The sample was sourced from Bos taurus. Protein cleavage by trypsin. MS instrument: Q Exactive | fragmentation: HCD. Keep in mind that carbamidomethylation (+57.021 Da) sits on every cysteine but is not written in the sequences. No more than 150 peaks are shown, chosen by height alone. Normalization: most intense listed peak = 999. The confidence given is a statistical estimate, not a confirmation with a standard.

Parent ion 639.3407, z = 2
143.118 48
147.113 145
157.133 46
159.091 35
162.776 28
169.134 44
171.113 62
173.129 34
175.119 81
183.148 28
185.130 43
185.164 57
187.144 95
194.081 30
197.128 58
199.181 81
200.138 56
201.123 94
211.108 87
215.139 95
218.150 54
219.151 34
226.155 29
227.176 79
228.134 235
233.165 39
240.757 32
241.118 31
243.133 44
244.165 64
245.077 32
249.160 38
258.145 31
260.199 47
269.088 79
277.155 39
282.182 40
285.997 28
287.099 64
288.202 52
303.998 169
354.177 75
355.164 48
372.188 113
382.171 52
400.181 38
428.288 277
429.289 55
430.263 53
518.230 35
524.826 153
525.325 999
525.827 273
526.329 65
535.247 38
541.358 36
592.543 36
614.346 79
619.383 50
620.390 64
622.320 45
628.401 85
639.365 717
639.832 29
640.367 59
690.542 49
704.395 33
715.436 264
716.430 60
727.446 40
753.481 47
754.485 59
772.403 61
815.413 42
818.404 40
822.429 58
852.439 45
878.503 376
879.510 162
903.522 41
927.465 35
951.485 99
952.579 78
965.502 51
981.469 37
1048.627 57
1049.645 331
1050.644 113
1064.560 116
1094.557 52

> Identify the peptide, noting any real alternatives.
GDGGLYSSLPLAK
Conf.: 99%

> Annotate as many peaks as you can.
y(8)+	878.50
y(4)+	428.29
y(7)+	715.44
internal GGL	228.13
y(8)+ M+1	879.51
y(1)+	147.11
a(5)+	372.19
y(2)-NH3+	201.12
y(6)+	628.40
b(4)-H2O+	269.09
b(4)+	287.10
y(2)-H2O+	200.14
y(4)+ M+1	429.29
y(2)+	218.15
b(5)-H2O+	382.17
internal PLA	282.18
b(5)+	400.18

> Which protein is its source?
Tumor necrosis factor receptor superfamily member 16 (NGFR, A0AAA9RXI7), residues 363 to 375.

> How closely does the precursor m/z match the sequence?
The error is +0.4 ppm relative to the theoretical m/z of 639.3404.

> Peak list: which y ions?
y1, y2, y4, y6, y7 and y8.

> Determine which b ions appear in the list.
b4 and b5.